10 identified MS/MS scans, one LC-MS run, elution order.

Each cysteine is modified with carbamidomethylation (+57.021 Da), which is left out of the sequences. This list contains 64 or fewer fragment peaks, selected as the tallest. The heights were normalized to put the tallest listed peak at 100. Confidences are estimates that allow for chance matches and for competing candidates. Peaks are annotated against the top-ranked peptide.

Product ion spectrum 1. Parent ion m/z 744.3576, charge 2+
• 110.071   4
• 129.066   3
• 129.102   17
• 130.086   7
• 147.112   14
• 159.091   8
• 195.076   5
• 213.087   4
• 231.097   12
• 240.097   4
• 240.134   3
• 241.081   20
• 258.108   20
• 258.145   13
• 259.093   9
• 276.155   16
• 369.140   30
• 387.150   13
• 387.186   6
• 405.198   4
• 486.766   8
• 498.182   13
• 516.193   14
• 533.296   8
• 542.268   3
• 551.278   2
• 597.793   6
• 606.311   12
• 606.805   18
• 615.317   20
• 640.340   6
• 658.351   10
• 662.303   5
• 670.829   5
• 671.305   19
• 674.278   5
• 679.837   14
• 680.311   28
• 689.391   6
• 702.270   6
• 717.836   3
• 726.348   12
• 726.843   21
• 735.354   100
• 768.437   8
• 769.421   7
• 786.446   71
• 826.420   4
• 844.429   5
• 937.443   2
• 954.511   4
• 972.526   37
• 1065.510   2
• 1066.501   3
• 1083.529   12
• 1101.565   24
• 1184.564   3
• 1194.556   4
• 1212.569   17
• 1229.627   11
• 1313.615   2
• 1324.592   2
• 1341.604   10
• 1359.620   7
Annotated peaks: 735.354 precursor-H2O²⁺, 786.446 y6, 972.526 y7, 369.140 b3-H2O, 1101.565 y8, 615.317 y9²⁺, 258.108 internal EQ, 241.081 b2-H2O, 671.305 b10²⁺, 606.805 y9-NH3²⁺, 129.102 y1-H2O, 1212.569 b9, 276.155 y2, 516.193 b4, 147.112 y1, 679.837 y10²⁺, 258.145 y2-H2O, 498.182 b4-H2O, 387.150 b3, 231.097 a2, 606.311 y9-H2O²⁺, 1083.529 b8, 1229.627 y9, 1341.604 b10, 259.093 b2, 486.766 y7²⁺, 768.437 y6-H2O, 159.091 immonium W, 533.296 y4, 130.086 y1-NH3, 769.421 y6-NH3, 702.270 b5, 387.186 y3-H2O, 640.340 internal PRKEE, 689.391 y5, 674.278 a5, 670.829 y10-H2O²⁺, 662.303 b10-H2O²⁺, 240.097 internal EQ-H2O, 1194.556 b9-H2O, 405.198 y3, 954.511 y7-H2O, 542.268 b8²⁺, 1184.564 a9, 1066.501 b8-NH3, 1313.615 a10, 1065.510 b8-H2O
Hits:
* EEQEWPRKEEK (confidence 0.99)
PTMs: none

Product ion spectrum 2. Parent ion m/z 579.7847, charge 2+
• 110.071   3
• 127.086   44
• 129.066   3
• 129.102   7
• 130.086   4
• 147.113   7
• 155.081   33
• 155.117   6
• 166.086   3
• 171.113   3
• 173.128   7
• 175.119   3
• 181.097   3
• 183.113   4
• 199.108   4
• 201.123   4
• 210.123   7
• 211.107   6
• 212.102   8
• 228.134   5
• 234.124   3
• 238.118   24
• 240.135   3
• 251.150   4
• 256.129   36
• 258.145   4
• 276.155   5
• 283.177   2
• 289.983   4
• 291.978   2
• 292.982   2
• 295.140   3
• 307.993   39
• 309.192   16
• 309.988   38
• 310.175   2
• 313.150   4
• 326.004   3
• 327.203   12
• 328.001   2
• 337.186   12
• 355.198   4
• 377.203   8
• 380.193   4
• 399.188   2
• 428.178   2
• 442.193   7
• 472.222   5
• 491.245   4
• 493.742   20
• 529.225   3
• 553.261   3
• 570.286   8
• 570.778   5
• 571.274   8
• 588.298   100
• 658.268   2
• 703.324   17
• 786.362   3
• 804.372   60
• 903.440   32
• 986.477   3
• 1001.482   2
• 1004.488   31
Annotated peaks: 588.298 y5, 804.372 y7, 127.086 a2, 256.129 b3, 155.081 b2, 903.440 y8, 1004.488 y9, 238.118 b3-H2O, 493.742 y9-H2O²⁺, 703.324 y6, 327.203 a4, 337.186 b4-H2O, 570.286 y5-H2O, 377.203 y3, 212.102 internal PN, 571.274 b6, 129.102 y1-H2O, 173.128 internal TV-CO, 147.113 y1, 442.193 internal PNTE, 228.134 a3, 276.155 y2, 570.778 precursor-H2O²⁺, 313.150 internal PNT, 130.086 y1-NH3, 355.198 b4, 183.113 internal TV-H2O, 199.108 internal PT, 201.123 internal TV, 491.245 y4, 258.145 y2-H2O, 786.362 y7-H2O, 181.097 internal PT-H2O, 553.261 b6-H2O, 986.477 y9-H2O, 295.140 internal PNT-H2O, 171.113 internal PT-CO, 428.178 internal TDPN
Hits:
* GPTVTDPNTEK (confidence 0.99)
PTMs: none

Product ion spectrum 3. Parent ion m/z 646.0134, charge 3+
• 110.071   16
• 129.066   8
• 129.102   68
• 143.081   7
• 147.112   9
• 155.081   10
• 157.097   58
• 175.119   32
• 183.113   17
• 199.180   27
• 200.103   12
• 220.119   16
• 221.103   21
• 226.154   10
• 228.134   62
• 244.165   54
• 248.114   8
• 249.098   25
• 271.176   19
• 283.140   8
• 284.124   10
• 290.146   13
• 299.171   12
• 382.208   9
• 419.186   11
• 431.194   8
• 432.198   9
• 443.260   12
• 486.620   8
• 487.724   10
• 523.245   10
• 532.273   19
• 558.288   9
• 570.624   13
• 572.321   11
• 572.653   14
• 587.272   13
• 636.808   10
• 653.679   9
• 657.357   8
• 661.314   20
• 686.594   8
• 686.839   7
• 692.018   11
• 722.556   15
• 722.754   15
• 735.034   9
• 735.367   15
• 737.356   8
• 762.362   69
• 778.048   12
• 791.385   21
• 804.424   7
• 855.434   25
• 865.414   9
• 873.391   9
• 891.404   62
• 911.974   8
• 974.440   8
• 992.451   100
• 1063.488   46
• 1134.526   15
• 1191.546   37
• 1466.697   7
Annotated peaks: 129.102 y1-H2O, 244.165 y2, 199.180 a2, 855.434 y14²⁺, 791.385 y13²⁺, 570.624 y14³⁺, 443.260 y4, 226.154 b4-H2O²⁺, 558.288 y5, 147.112 y1, 911.974 y15²⁺, 657.357 y6, 804.424 y7
Hits:
* LLKNQRESYFVDAQPK (confidence 0.99)
PTMs: none
Probable co-eluting peptide: VGAATETELEDR (2+, m/z 645.81): 157.097 b2, 175.119 y1, 228.134 b3, 290.146 y2, 299.171 b4, 419.186 y3, 532.273 y4, 661.314 y5, 762.362 y6, 891.404 y7, 992.451 y8, 1063.488 y9, 1134.526 y10, 1191.546 y11

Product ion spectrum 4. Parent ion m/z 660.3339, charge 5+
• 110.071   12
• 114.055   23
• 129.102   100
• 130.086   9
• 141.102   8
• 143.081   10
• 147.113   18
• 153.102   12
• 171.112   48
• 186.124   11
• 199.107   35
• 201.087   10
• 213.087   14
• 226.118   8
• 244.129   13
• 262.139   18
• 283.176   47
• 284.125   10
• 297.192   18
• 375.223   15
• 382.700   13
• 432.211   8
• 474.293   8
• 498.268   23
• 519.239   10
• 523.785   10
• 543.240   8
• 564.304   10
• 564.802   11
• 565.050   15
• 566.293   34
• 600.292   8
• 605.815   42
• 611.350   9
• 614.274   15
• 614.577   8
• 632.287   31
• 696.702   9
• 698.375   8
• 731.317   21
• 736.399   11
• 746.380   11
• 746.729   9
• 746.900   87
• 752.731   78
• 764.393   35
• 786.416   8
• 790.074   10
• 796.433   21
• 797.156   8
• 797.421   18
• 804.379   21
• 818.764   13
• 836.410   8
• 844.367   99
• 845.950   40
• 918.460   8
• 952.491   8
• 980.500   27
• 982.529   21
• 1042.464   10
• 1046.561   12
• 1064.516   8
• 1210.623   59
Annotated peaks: 129.102 y1-H2O, 844.367 b8, 746.900 y14²⁺, 752.731 y22³⁺, 1210.623 y11, 171.112 internal PT-CO, 283.176 internal KGP, 605.815 y11²⁺, 845.950 y16²⁺, 199.107 internal PT, 566.293 internal PAKGPD, 632.287 b6, 980.500 y19²⁺, 498.268 y14³⁺, 114.055 b1, 804.379 b16²⁺, 796.433 y7, 982.529 y9, 262.139 y2, 797.421 y15²⁺, 147.113 y1, 297.192 internal PAK, 375.223 y3, 614.274 b6-H2O, 213.087 internal PD, 244.129 y2-H2O, 818.764 y24³⁺, 110.071 immonium H, 186.124 internal KG, 564.304 y16³⁺, 201.087 b2, 1042.464 b10, 284.125 b3-H2O, 696.702 y20³⁺, 611.350 y5, 130.086 y1-NH3, 474.293 y4, 786.416 y23³⁺, 698.375 y13²⁺, 432.211 internal STDK, 918.460 y27³⁺
Hits:
* (+42.01)-ASTDKSPDPTPAKGPDPTPGKPMSVGQHVIDK (confidence 0.99)
PTMs: acetylation on the N-terminus

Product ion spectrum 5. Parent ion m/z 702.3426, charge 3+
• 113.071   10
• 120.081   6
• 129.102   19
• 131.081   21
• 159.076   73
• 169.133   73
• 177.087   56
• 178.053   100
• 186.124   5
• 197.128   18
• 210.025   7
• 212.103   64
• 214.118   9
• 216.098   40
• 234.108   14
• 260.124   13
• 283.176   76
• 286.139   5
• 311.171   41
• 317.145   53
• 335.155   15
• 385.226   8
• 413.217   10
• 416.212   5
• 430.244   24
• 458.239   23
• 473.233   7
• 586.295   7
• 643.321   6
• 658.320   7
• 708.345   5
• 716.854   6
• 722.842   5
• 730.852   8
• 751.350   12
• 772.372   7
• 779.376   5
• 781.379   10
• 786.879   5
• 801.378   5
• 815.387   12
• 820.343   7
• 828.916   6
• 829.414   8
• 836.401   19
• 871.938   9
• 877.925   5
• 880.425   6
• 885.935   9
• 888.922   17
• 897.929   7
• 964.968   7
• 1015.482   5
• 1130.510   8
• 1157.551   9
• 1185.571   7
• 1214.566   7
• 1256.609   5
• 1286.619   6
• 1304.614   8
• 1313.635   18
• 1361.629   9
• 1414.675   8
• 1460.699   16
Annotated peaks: 283.176 a4, 159.076 y2-H2O, 169.133 internal PV-CO, 212.103 b3, 177.087 y2, 317.145 y4-H2O, 311.171 b4, 216.098 y3-H2O, 430.244 a5, 458.239 b5, 836.401 b17²⁺, 197.128 internal PV, 888.922 y18-H2O²⁺, 335.155 y4, 234.108 y3, 260.124 internal TGT, 815.387 y17-H2O²⁺, 751.350 b15²⁺, 885.935 b18²⁺, 1130.510 b12, 473.233 y6-H2O, 964.968 b20²⁺, 897.929 y18²⁺, 586.295 b7, 120.081 immonium F, 643.321 b8, 416.212 y5-H2O, 786.879 y16-H2O²⁺, 186.124 internal GK, 286.139 internal DLG, 722.842 y14-H2O²⁺, 1015.482 b11
Hits:
* GGPVFGAGKDEDKQDLGVTGTG (confidence 0.99)
PTMs: none

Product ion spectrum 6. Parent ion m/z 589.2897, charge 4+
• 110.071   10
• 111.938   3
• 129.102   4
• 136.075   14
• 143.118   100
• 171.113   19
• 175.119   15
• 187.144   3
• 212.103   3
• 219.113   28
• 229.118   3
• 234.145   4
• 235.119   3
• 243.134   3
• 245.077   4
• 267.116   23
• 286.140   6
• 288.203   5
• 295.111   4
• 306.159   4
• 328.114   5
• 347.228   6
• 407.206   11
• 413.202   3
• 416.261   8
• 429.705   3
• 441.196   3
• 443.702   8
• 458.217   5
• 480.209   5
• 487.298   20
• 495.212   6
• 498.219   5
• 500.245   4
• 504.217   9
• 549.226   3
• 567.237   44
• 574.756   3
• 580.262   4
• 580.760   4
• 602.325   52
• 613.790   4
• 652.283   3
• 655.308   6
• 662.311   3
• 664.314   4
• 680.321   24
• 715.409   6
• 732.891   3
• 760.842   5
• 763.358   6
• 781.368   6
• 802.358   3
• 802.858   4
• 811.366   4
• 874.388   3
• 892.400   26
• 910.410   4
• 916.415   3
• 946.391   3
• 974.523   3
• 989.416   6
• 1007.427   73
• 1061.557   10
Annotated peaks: 602.325 y5, 267.116 a2, 487.298 y4, 175.119 y1, 136.075 immonium Y, 110.071 immonium H, 1061.557 y10, 416.261 y3, 715.409 y6, 760.842 b14-H2O²⁺, 288.203 y2, 811.366 b15-H2O²⁺, 295.111 b2, 974.523 y9, 946.391 b8, 652.283 internal PNHAMT
Hits:
* YMPNHAMTPHISGTTIDAQLR (confidence 0.99)
PTMs: none

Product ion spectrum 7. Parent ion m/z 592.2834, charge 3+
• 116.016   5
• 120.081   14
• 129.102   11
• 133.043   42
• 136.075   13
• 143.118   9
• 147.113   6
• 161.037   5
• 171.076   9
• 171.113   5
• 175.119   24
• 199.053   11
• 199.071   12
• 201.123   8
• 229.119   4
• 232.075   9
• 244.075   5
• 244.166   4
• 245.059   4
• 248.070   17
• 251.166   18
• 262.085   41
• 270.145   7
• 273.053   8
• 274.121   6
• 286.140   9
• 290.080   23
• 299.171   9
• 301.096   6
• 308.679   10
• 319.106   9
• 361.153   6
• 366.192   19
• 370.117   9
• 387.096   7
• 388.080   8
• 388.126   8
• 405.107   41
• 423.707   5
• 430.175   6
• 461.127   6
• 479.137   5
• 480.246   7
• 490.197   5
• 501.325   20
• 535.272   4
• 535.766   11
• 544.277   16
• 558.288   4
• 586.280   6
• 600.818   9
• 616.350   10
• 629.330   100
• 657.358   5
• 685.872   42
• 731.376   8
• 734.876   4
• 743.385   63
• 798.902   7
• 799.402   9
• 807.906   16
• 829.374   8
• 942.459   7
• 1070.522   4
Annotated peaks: 629.330 y11²⁺, 743.385 y13²⁺, 685.872 y12²⁺, 133.043 a1, 405.107 b3, 262.085 a2, 175.119 y1, 290.080 b2, 501.325 y4, 366.192 y6²⁺, 251.166 y4²⁺, 544.277 y9²⁺, 807.906 y14²⁺, 535.766 y9-NH3²⁺, 308.679 y5²⁺, 616.350 y5, 799.402 y14-H2O²⁺+i, 143.118 internal IG-CO, 600.818 y10²⁺, 299.171 internal GIQ, 286.140 internal DIG, 201.123 internal DI-CO, 731.376 y6, 829.374 y7-NH3, 480.246 y8²⁺, 942.459 y8-NH3, 387.096 b3-H2O, 798.902 y14-H2O²⁺, 586.280 precursor-H2O³⁺, 423.707 y7²⁺, 171.113 internal IG, 734.876 y13-NH3²⁺, 535.272 y9-H2O²⁺, 1070.522 y9-NH3, 229.119 internal DI
Hits:
* CEDIGIQIDDDGIRR (confidence 0.99)
PTMs: only the fixed ones

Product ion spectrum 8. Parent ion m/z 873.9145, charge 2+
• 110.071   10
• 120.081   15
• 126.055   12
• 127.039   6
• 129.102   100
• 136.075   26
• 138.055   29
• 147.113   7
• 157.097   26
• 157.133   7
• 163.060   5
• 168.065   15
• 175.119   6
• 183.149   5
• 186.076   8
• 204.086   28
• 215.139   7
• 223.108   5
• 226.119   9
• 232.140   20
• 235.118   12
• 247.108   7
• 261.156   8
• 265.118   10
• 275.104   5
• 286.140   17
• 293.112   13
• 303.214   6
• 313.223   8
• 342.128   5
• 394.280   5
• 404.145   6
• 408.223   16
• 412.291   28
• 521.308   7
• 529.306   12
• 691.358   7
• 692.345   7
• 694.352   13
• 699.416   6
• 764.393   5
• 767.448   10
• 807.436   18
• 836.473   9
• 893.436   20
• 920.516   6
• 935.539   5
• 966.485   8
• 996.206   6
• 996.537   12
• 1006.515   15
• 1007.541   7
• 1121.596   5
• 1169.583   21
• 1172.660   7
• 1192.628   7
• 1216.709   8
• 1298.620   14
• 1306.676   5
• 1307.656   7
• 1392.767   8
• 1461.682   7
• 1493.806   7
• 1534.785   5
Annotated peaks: 129.102 a2, 136.075 immonium Y, 157.097 b2, 1169.583 y9, 893.436 y7, 286.140 b3, 408.223 y3, 1006.515 y8, 120.081 immonium F, 1298.620 y10, 261.156 y2, 147.113 y1, 1461.682 y11, 521.308 y4, 764.393 y6
Hits:
* GVEYEYIEQDIFNK (confidence 0.99)
PTMs: none

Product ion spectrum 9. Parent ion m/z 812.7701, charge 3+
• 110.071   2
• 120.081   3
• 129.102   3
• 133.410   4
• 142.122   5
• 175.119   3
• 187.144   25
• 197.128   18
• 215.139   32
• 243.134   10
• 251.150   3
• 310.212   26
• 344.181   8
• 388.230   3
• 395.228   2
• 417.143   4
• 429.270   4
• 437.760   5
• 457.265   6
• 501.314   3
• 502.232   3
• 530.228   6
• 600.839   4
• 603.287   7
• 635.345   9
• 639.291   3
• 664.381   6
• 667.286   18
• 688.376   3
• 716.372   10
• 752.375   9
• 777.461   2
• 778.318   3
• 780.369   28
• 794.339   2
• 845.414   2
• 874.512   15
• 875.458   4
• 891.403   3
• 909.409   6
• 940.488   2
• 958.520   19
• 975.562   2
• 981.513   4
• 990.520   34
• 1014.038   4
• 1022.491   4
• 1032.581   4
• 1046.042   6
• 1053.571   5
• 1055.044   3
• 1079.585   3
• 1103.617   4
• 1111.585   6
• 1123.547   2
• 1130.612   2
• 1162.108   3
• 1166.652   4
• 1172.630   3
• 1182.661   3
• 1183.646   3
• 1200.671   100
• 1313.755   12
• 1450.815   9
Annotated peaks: 1200.671 y11, 990.520 y18²⁺, 215.139 b2, 310.212 b3-H2O, 187.144 a2, 958.520 y18-CH4SO²⁺, 197.128 b2-H2O, 667.286 internal PGDM(+15.99)IH, 874.512 y7, 1313.755 y12, 243.134 internal LE, 1450.815 y13, 344.181 internal TLE, 1111.585 y20²⁺, 1046.042 y19-H2O²⁺, 457.265 b4, 664.381 y5, 530.228 internal PGDM(+15.99)I, 437.760 y7²⁺, 429.270 a4, 1103.617 y10, 417.143 internal PGDM(+15.99), 981.513 y18-H2O²⁺, 1032.581 y9, 600.839 y11²⁺, 501.314 y4, 1183.646 y11-NH3, 1055.044 y19²⁺, 388.230 y3, 1079.585 y20-CH4SO²⁺, 175.119 y1, 1162.108 y21²⁺, 251.150 internal IH, 1172.630 b11-CH4SO, 1182.661 y11-H2O, 777.461 y6, 1123.547 b10, 975.562 y8, 110.071 immonium H
Hits:
* ITLEPGDM(+15.99)IHIPAGTPLYIVNR (confidence 0.98)
PTMs: oxidation on M8

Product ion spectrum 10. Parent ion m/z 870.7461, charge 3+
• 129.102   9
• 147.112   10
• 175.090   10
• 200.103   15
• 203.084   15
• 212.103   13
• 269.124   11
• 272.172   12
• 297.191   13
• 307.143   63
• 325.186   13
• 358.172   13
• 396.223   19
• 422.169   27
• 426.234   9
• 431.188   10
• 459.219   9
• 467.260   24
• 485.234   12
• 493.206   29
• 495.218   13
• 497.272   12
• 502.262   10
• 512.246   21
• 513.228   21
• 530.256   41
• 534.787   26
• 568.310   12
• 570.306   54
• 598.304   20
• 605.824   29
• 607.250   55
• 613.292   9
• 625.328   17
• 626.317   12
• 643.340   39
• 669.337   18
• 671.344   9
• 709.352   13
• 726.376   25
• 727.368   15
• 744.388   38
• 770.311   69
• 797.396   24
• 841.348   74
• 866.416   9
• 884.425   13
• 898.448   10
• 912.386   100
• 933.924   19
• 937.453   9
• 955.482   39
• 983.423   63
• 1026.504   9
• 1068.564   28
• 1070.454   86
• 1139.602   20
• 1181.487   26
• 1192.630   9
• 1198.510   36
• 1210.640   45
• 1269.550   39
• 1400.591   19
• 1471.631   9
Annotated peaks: 912.386 y8, 1070.454 y10, 841.348 y7, 770.311 y6, 983.423 y9, 307.143 y2, 607.250 y5, 1210.640 b14, 530.256 b6, 1269.550 y12, 643.340 b7, 955.482 b11, 744.388 b8, 1198.510 y11, 493.206 y4, 1068.564 b12, 422.169 y3, 1181.487 y11-NH3, 726.376 b8-H2O, 467.260 internal PGGLAA, 512.246 b6-H2O, 513.228 b6-NH3, 1139.602 b13, 933.924 y19²⁺, 396.223 internal PGGLA, 1400.591 y13, 625.328 b7-H2O, 200.103 internal AQ, 203.084 internal AM, 325.186 internal PGGL, 212.103 b3-H2O, 358.172 internal GSNV, 626.317 b7-NH3, 502.262 a6, 175.090 internal AM-CO, 431.188 b5, 147.112 y1, 129.102 y1-H2O, 1471.631 y14, 1192.630 b14-H2O
Hits:
* ATGSNVITPGGLAAMAQSAAAYNADCK (confidence 0.99)
PTMs: only the fixed ones

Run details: The study tests bulk oilseed protein isolates from rapeseed, cottonseed and soybean as cheap replacements for recombinant albumin in serum-free media for bovine muscle stem cells. The isolates were characterized by shotgun proteomics to relate their protein composition to their function in culture. The sample: organism: Glycine max; material: soybean protein isolate; extract: alkaline extraction, acid precipitation, soluble at pH 7.2, ultrafiltration 3 kDa. Proteins were proteolysed with trypsin. How were the spectra acquired? On Orbitrap Exploris 480, using HCD.